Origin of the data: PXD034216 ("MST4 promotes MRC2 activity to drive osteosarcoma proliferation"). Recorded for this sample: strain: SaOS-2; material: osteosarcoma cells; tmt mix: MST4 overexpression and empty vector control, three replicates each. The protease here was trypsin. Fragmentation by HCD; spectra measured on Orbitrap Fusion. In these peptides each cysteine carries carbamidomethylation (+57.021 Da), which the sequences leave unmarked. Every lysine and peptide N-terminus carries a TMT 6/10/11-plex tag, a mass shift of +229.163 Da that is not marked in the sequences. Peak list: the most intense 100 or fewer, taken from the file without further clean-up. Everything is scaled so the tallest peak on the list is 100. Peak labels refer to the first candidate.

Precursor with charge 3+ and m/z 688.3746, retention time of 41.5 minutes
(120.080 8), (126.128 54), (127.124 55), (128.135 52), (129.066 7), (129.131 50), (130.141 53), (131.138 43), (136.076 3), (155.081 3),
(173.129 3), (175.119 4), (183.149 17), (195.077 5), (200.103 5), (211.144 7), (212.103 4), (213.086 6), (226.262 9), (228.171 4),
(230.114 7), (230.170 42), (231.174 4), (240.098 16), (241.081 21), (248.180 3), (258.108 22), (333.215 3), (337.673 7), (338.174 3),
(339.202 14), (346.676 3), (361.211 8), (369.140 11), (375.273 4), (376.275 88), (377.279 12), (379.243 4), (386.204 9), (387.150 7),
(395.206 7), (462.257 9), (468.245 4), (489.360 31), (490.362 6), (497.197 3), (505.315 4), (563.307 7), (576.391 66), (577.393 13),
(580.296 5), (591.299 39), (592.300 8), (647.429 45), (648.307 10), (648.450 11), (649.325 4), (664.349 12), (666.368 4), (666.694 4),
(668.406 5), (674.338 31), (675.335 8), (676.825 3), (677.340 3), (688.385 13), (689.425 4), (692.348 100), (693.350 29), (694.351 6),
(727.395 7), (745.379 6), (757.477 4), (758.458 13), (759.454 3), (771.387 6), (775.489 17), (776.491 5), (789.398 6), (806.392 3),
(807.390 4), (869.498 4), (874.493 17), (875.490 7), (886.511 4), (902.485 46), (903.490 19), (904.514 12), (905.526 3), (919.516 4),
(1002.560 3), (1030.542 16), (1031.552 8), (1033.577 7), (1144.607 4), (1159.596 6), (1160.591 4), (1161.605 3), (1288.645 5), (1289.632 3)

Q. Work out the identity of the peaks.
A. 376.275 y1 +K, 489.360 y2 +I, 576.391 y3 +S, 647.429 y4 +A, 775.489 y5 +Q, 1033.577 y7 +EE, 361.211 b1 +M, 462.257 b2 +T, 591.299 b3 +E, 692.348 b4 +T, 789.398 b5 +P, 902.485 b6 +I, 1030.542 b7 +Q, 1159.596 b8 +E, 1288.645 b9 +E, 757.477 y5-H2O, 758.458 y5-NH3, 379.243 y5-H2O(2+), 886.511 y6-H2O, 1144.607 y8-NH3, 674.338 b4-H2O, 771.387 b5-H2O, 333.215 a1, 563.307 a3, 664.349 a4, 874.493 a6, 183.149 int. PI-CO, 200.103 int. QA, 211.144 int. PI, 230.114 int. QE-CO, 240.098 int. QE-H2O, 258.108 int. QE, 339.202 int. PIQ, 369.140 int. QEE-H2O, 387.150 int. QEE, 468.245 int. PIQE, 230.170 cleaved tag, 126.128 reporter ion, 127.124 reporter ion, 128.135 reporter ion, 129.131 reporter ion, 130.141 reporter ion, 131.138 reporter ion, 231.174 cleaved tag 13C, 377.279 y1 13C, 490.362 y2 13C, 577.393 y3 13C, 592.300 b3 13C, 693.350 b4 13C, 694.351 b4 13C2, 776.491 y5 13C, 875.490 a6 13C, 903.490 b6 13C, 1031.552 b7 13C, 1160.591 b8 13C

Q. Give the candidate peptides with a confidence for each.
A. MTETPIQEEQASIK
Match confidence: confident
Close rivals: none

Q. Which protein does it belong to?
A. Ran-binding protein 10 (RANBP10, Q6VN20), residues 280 to 293.

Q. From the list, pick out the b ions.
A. b1, b2, b3, b4, b5, b6, b7, b8 and b9.

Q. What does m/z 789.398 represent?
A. m/z 789.398 is identified as b5, representing the first 5 residues (MTETP), charge 1+.